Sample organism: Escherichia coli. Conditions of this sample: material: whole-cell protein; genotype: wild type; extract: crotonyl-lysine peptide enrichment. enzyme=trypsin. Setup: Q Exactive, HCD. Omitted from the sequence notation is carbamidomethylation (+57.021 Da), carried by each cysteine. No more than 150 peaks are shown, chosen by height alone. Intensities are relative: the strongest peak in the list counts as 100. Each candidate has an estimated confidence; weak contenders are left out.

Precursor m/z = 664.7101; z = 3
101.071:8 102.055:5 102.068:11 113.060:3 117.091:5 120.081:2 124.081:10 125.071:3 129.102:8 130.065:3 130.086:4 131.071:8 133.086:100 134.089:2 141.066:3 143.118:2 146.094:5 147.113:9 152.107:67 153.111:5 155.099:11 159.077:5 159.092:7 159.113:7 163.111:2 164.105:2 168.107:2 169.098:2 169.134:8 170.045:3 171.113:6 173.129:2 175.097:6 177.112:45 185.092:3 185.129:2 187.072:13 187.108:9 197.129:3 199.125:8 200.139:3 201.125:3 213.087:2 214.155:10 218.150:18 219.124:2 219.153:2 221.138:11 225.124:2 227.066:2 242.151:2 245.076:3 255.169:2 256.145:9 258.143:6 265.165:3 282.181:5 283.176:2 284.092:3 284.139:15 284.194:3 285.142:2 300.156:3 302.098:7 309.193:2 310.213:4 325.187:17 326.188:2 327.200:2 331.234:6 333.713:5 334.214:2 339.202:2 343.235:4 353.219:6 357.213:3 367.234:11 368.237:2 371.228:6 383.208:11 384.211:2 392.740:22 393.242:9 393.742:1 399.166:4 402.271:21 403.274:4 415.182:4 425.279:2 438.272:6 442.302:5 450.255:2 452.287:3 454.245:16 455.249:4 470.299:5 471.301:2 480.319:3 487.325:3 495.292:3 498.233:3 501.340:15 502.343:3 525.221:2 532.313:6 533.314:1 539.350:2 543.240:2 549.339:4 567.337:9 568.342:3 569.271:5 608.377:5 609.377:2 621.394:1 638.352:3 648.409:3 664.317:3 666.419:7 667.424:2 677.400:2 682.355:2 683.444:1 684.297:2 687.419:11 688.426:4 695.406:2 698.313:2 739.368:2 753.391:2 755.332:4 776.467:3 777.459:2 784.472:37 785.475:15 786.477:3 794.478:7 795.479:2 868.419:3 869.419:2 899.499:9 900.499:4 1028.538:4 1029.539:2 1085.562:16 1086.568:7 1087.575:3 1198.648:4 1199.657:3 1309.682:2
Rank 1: VSLGLK[+68.0262]QLGEDPWVAIAK, 99%
Backbone bonds with an ion: 15 of 17 | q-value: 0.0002 | Protein match: Small ribosomal subunit protein bS1 (rpsA, P0AG69) | Order not fixed by the main ion series: V1-S2, L3-G4
Fragment ions: 101.07 Q immonium, 102.06 E immonium, 129.10 y1-H2O, 130.09 y1-NH3, 147.11 y1, 159.09 W immonium, 159.11 a2, 169.10 b2-H2O, 187.11 b2, 200.14 y2-H2O, 201.13 y2-NH3, 218.15 y2, 219.15 y2 isotope, 258.14 int. SLG, 282.18 b3-H2O, 300.16 int. LGE, 302.10 int. GED, 331.23 y3, 333.71 b6^2+, 334.21 b6^2+ isotope, 339.20 b4-H2O, 357.21 b4, 367.23 int. GLK[+68.0262], 368.24 int. GLK[+68.0262] isotope, 371.23 int. SLGL, 383.21 int. PWV, 384.21 int. PWV isotope, 392.74 y7^2+, 393.24 y7^2+ isotope, 393.74 y7^2+ 2nd isotope, 399.17 int. DPW, 402.27 y4, 403.27 y4 isotope, 415.18 int. LGED, 438.27 int. LK[+68.0262]Q, 442.30 a5, 450.26 y8^2+, 452.29 b5-H2O, 454.25 int. PWVA, 455.25 int. PWVA isotope, 470.30 b5, 471.30 b5 isotope, 480.32 int. LGLK[+68.0262], 495.29 int. GLK[+68.0262]Q, 498.23 int. DPWV, 501.34 y5, 502.34 y5 isotope, 648.41 b6-H2O, 666.42 b6, 667.42 b6 isotope, 687.42 y6, 688.43 y6 isotope, 776.47 b7-H2O, 784.47 y7, 785.48 y7 isotope, 786.48 y7 2nd isotope, 794.48 b7, 795.48 b7 isotope, 899.50 y8, 900.50 y8 isotope, 1028.54 y9, 1029.54 y9 isotope, 1085.56 y10, 1086.57 y10 isotope, 1087.58 y10 2nd isotope, 1198.65 y11, 1199.66 y11 isotope, 1309.68 y12-NH3